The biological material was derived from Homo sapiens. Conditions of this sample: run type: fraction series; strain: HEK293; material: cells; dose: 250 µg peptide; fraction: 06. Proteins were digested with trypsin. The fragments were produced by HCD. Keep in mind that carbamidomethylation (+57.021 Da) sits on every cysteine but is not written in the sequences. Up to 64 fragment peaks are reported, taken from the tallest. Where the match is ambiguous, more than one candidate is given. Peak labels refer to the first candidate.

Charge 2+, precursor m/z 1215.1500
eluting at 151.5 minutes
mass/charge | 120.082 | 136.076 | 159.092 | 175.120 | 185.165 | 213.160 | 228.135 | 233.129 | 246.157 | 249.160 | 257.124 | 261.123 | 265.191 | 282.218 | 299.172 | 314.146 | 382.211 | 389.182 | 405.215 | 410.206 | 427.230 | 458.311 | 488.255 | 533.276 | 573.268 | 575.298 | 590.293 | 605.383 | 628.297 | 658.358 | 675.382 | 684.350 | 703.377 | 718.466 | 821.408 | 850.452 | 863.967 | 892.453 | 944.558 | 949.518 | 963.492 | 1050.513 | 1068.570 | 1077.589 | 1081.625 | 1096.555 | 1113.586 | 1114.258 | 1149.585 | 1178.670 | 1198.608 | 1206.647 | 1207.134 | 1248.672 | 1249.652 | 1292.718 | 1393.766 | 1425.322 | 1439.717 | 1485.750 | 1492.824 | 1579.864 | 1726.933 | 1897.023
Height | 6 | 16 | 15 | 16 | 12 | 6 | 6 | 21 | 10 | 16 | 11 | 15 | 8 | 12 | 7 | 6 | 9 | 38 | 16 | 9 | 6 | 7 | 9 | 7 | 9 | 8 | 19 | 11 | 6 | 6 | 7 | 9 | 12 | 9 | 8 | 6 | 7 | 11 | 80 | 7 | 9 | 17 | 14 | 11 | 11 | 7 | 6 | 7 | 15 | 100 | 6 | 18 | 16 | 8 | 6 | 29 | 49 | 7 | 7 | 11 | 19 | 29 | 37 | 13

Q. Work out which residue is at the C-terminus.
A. Arginine [R].

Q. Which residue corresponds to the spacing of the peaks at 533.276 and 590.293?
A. The observed gap, 57.017, agrees with the residue mass of glycine (G), 57.021.

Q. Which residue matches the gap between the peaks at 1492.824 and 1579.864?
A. Taking the difference yields 87.040, in agreement with serine (S), residue mass 87.032.

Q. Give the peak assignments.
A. 175.120 = y1, 246.157 = y2, 458.311 = y4, 605.383 = y5, 718.466 = y6, 944.558 = y8, 1081.625 = y9, 1178.670 = y10, 1292.718 = y11, 1393.766 = y12, 1492.824 = y13, 1579.864 = y14, 1726.933 = y15, 863.967 = y15++, 1897.023 = y17, 405.215 = b3, 533.276 = b4, 590.293 = b5, 703.377 = b6, 850.452 = b7, 1485.750 = b13, 1068.570 = y19-NH3++, 573.268 = b5-NH3, 249.160 = a2, 675.382 = a6, 1206.647 = precursor-NH3++, 185.165 = int LV-CO, 213.160 = int LV, 257.124 = int QQ, 299.172 = int QGI, 314.146 = int QQG, 427.230 = int IQQG, 120.082 = immonium F, 136.076 = immonium Y

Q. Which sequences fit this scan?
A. YIQQGIFSVTNPHPEIFLVAR
Confidence in the match: 99%
Also possible: -

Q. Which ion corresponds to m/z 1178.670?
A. What appears at m/z 1178.670 is y10, namely the last 10 residues (PHPEIFLVAR), charge 1+.

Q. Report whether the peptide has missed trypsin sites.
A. Missed cleavages: none.